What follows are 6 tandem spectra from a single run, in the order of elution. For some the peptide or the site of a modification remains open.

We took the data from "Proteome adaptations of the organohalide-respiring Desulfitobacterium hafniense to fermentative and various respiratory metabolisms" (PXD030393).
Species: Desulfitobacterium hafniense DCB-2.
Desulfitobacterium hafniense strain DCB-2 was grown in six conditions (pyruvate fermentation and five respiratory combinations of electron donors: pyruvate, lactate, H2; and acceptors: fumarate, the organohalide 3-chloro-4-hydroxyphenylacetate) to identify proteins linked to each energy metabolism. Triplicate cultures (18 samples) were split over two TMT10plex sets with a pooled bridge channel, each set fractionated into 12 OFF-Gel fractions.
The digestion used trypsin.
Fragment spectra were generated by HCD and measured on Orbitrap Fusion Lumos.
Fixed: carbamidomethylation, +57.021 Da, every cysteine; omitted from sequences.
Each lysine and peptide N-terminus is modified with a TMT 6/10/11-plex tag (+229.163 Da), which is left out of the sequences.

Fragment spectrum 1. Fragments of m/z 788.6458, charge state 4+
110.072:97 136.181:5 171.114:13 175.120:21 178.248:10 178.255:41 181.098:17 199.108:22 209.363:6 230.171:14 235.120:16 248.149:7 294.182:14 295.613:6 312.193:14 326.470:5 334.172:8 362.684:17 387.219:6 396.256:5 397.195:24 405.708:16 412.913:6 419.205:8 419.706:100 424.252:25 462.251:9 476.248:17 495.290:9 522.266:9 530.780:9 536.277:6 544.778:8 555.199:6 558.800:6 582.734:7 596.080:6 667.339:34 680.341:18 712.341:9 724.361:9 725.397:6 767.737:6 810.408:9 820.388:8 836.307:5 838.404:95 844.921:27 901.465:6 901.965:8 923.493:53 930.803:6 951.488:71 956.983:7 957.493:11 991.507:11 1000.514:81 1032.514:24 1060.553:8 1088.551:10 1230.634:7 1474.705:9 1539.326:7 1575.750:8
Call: GHAGDGNLHPTILTDENNKEEM(ox)ER
ID confidence: 90%
Not ruled out: none close
Modifications: oxidation on M22; Intensity explained: 75%; Bonds covered: 9 of 23; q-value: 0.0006; Observed mass: 3150.554 Da; Order not fixed by the main ion series: G1-H2, G4-D5, P10-D15, E16-E23
Assigned peaks:
110.072 97 H immonium
136.181 5 unknown
171.114 13 int PT-CO
175.120 21 y1
178.248 10 unknown
178.255 41 unknown
181.098 17 int PT-H2O
199.108 22 int PT
209.363 6 unknown
230.171 14 whole tag
235.120 16 int HP
248.149 7 b3^2
294.182 14 int PTI-H2O
295.613 6 unknown
312.193 14 int PTI
326.470 5 unknown
334.172 8 b5^2
362.684 17 b6^2
387.219 6 unknown
396.256 5 a2
397.195 24 unknown
405.708 16 unknown
412.913 6 unknown
419.205 8 unknown
419.706 100 b7^2
424.252 25 b2
462.251 9 int NLHP
476.248 17 b8^2
495.290 9 b3
522.266 9 unknown
530.780 9 unknown
536.277 6 unknown
544.778 8 b9^2
555.199 6 unknown
558.800 6 unknown
582.734 7 unknown
596.080 6 unknown
667.339 34 b5
680.341 18 y9-CH4SO^2
712.341 9 y9^2
724.361 9 b6
725.397 6 unknown
767.737 6 unknown
810.408 9 a7
820.388 8 unknown
836.307 5 unknown
838.404 95 b7
844.921 27 unknown
901.465 6 unknown
901.965 8 unknown
923.493 53 a8
930.803 6 unknown
951.488 71 b8
956.983 7 unknown
957.493 11 unknown
991.507 11 unknown
1000.514 81 y15-CH4SO^2
1032.514 24 y15^2
1060.553 8 a9
1088.551 10 b9
1230.634 7 y8-CH4SO
1474.705 9 y10-CH4SO
1539.326 7 unknown
1575.750 8 y11-CH4SO

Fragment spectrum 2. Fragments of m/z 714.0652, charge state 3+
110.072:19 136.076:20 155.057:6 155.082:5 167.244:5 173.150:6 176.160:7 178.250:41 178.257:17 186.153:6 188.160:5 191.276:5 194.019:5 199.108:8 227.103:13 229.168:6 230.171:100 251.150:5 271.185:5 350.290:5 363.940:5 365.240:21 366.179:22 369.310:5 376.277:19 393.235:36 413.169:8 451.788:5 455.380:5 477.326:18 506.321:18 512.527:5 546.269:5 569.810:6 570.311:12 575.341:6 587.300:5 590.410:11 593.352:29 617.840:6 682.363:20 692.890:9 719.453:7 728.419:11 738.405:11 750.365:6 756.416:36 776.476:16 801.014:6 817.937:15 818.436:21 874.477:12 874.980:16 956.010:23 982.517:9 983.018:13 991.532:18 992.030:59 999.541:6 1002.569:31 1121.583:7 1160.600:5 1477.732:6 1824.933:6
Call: YLSYPERPEGELTK
ID confidence: 99%
Not ruled out: none close
Modifications: only the fixed ones; Intensity explained: 55%; Bonds covered: 11 of 13; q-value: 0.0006; Observed mass: 2139.174 Da; Order not fixed by the main ion series: P5-E6, P8-E9
Assigned peaks:
110.072 19 unknown
136.076 20 Y immonium
155.057 6 unknown
155.082 5 unknown
167.244 5 unknown
173.150 6 unknown
176.160 7 unknown
178.250 41 unknown
178.257 17 unknown
186.153 6 unknown
188.160 5 unknown
191.276 5 unknown
194.019 5 unknown
199.108 8 unknown
227.103 13 unknown
229.168 6 unknown
230.171 100 whole tag
251.150 5 unknown
271.185 5 unknown
350.290 5 unknown
363.940 5 unknown
365.240 21 a1
366.179 22 unknown
369.310 5 unknown
376.277 19 y1
393.235 36 b1
413.169 8 int PEGE
451.788 5 unknown
455.380 5 unknown
477.326 18 y2
506.321 18 b2
512.527 5 unknown
546.269 5 int YPER
569.810 6 b7^2
570.311 12 unknown
575.341 6 b3-H2O
587.300 5 unknown
590.410 11 y3
593.352 29 b3
617.840 6 unknown
682.363 20 unknown
692.890 9 y10^2
719.453 7 y4
728.419 11 a4
738.405 11 b4-H2O
750.365 6 unknown
756.416 36 b4
776.476 16 y5
801.014 6 unknown
817.937 15 y12^2
818.436 21 y12^2 M+1
874.477 12 y13^2
874.980 16 y13^2 M+1
956.010 23 unknown
982.517 9 b6
983.018 13 unknown
991.532 18 unknown
992.030 59 unknown
999.541 6 unknown
1002.569 31 y7
1121.583 7 b7-NH3
1160.600 5 unknown
1477.732 6 unknown
1824.933 6 unknown

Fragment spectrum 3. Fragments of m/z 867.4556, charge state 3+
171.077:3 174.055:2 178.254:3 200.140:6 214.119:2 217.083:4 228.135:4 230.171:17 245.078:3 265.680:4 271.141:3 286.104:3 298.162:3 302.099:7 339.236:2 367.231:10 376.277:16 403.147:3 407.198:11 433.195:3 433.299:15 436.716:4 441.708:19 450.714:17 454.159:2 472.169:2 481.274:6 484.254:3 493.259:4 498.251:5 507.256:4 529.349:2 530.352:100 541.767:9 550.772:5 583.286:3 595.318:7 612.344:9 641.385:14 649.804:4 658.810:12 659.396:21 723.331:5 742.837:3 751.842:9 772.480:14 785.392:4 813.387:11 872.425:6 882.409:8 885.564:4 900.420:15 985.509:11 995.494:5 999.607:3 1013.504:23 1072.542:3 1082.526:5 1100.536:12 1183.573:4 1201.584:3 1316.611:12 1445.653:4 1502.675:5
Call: HNNW(diox)SLSTDEGVNLLEPGK
ID confidence: 90%
Not ruled out: none close
Modifications: dioxidation on W4; Intensity explained: 92%; Bonds covered: 18 of 18; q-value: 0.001; Observed mass: 2599.345 Da; Order not fixed by the main ion series: none
Assigned peaks:
171.077 3 unknown
174.055 2 unknown
178.254 3 unknown
200.140 6 int NL-CO
214.119 2 int VN
217.083 4 int TD
228.135 4 int NL
230.171 17 whole tag
245.078 3 int DE
265.680 4 y3^2
271.141 3 int GVN
286.104 3 unknown
298.162 3 b3^2
302.099 7 int DEG
339.236 2 a1
367.231 10 b1
376.277 16 y1
403.147 3 int TDEG
407.198 11 b4^2
433.195 3 unknown
433.299 15 y2
436.716 4 unknown
441.708 19 b5-H2O^2
450.714 17 b5^2
454.159 2 unknown
472.169 2 unknown
481.274 6 b2
484.254 3 unknown
493.259 4 unknown
498.251 5 b6-H2O^2
507.256 4 b6^2
529.349 2 unknown
530.352 100 y3
541.767 9 b7-H2O^2
550.772 5 b7^2
583.286 3 unknown
595.318 7 b3
612.344 9 unknown
641.385 14 y4-H2O
649.804 4 b9-H2O^2
658.810 12 b9^2
659.396 21 y4
723.331 5 b10^2
742.837 3 b11-H2O^2
751.842 9 b11^2
772.480 14 y5
785.392 4 a4
813.387 11 b4
872.425 6 a5
882.409 8 b5-H2O
885.564 4 y6
900.420 15 b5
985.509 11 a6
995.494 5 b6-H2O
999.607 3 y7
1013.504 23 b6
1072.542 3 a7
1082.526 5 b7-H2O
1100.536 12 b7
1183.573 4 b8-H2O
1201.584 3 b8
1316.611 12 b9
1445.653 4 b10
1502.675 5 b11

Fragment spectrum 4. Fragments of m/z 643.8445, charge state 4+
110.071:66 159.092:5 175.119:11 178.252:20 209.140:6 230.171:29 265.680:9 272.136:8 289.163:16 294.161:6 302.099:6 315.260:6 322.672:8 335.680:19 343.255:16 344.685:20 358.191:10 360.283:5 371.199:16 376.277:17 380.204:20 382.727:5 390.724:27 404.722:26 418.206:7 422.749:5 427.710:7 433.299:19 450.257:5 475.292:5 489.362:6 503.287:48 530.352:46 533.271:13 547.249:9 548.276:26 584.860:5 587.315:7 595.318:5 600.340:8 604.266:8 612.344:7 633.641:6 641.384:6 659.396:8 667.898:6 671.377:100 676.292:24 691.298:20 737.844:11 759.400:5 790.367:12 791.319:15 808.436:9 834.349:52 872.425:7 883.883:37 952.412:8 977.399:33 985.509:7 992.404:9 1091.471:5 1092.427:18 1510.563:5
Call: HNNW(kyn)SLSTDEGVNLLEPGK
ID confidence: 40%
Not ruled out: none close
Observed mass: 2571.349 Da
Assigned peaks:
110.071 66 H immonium
159.092 5 W immonium
175.119 11 unknown
178.252 20 unknown
209.140 6 unknown
230.171 29 whole tag
265.680 9 y3^2
272.136 8 unknown
289.163 16 unknown
294.161 6 unknown
302.099 6 int DEG
315.260 6 unknown
322.672 8 unknown
335.680 19 unknown
343.255 16 unknown
344.685 20 unknown
358.191 10 unknown
360.283 5 unknown
371.199 16 unknown
376.277 17 y1
380.204 20 unknown
382.727 5 unknown
390.724 27 unknown
404.722 26 unknown
418.206 7 unknown
422.749 5 unknown
427.710 7 b5-H2O^2
433.299 19 y2
450.257 5 unknown
475.292 5 unknown
489.362 6 unknown
503.287 48 unknown
530.352 46 y3
533.271 13 unknown
547.249 9 unknown
548.276 26 unknown
584.860 5 unknown
587.315 7 unknown
595.318 5 b3
600.340 8 unknown
604.266 8 unknown
612.344 7 unknown
633.641 6 unknown
641.384 6 y4-H2O
659.396 8 y4
667.898 6 unknown
671.377 100 unknown
676.292 24 unknown
691.298 20 unknown
737.844 11 b11^2
759.400 5 unknown
790.367 12 unknown
791.319 15 unknown
808.436 9 unknown
834.349 52 unknown
872.425 7 b5
883.883 37 unknown
952.412 8 unknown
977.399 33 unknown
985.509 7 b6
992.404 9 unknown
1091.471 5 unknown
1092.427 18 unknown
1510.563 5 unknown

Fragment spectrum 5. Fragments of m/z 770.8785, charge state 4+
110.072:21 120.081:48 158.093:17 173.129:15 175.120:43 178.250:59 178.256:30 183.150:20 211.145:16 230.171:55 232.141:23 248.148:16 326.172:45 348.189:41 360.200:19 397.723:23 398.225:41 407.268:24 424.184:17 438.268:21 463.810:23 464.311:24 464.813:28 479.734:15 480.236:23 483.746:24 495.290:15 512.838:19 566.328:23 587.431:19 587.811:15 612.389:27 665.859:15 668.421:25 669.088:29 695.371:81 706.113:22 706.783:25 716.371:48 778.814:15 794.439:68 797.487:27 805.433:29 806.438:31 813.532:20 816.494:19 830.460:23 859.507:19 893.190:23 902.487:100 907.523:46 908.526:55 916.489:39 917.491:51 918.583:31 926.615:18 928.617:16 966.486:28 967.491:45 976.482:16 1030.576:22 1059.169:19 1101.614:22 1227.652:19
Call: HAGAEVICTDVGMAFPLDPPELM(ox)AHR as its M+1 isotope
ID confidence: 65%
Not ruled out: HAGAEVICTDVGMAFPLDPPELMAH(ox)R as its M+1 isotope [5%]; HAGAEVICTDVGMAFPLDP(ox)PELMAHR as its M+1 isotope [5%]; HAGAEVICTDVGMAFPLDPP(ox)ELMAHR as its M+1 isotope [5%]
Observed mass: 3079.485 Da (M+1 peak)
Assigned peaks, taking the likeliest candidate:
110.072 21 H immonium
120.081 48 F immonium
158.093 17 y1-NH3
173.129 15 unknown
175.120 43 y1
178.250 59 unknown
178.256 30 unknown
183.150 20 unknown
211.145 16 unknown
230.171 55 whole tag
232.141 23 unknown
248.148 16 b3^2
326.172 45 int PLD
348.189 41 b5^2
360.200 19 unknown
397.723 23 b6^2
398.225 41 b6^2 M+1
407.268 24 unknown
424.184 17 unknown
438.268 21 b2
463.810 23 unknown
464.311 24 unknown
464.813 28 unknown
479.734 15 unknown
480.236 23 unknown
483.746 24 y8^2
495.290 15 b3
512.838 19 unknown
566.328 23 b4
587.431 19 unknown
587.811 15 unknown
612.389 27 unknown
665.859 15 unknown
668.421 25 unknown
669.088 29 unknown
695.371 81 b5
706.113 22 unknown
706.783 25 unknown
716.371 48 unknown
778.814 15 unknown
794.439 68 b6
797.487 27 unknown
805.433 29 y7-CH4SO
806.438 31 y7-CH4SO M+1
813.532 20 unknown
816.494 19 unknown
830.460 23 unknown
859.507 19 unknown
893.190 23 unknown
902.487 100 y8-CH4SO
907.523 46 b7
908.526 55 b7 M+1
916.489 39 unknown
917.491 51 unknown
918.583 31 unknown
926.615 18 unknown
928.617 16 unknown
966.486 28 y8
967.491 45 y8 M+1
976.482 16 unknown
1030.576 22 unknown
1059.169 19 unknown
1101.614 22 unknown
1227.652 19 y11-CH4SO

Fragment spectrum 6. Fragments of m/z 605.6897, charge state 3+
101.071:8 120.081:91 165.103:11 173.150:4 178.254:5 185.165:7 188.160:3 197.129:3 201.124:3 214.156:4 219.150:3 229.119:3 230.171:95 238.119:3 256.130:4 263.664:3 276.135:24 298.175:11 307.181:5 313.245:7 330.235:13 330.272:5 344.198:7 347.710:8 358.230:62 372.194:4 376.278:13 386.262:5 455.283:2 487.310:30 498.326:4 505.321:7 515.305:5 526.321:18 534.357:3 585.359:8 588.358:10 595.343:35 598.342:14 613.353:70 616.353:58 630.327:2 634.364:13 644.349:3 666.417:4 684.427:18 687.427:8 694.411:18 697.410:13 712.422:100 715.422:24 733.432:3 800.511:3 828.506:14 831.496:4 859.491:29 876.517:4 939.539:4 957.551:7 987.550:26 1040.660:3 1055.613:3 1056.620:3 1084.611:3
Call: no confident match
Observed mass: 1814.047 Da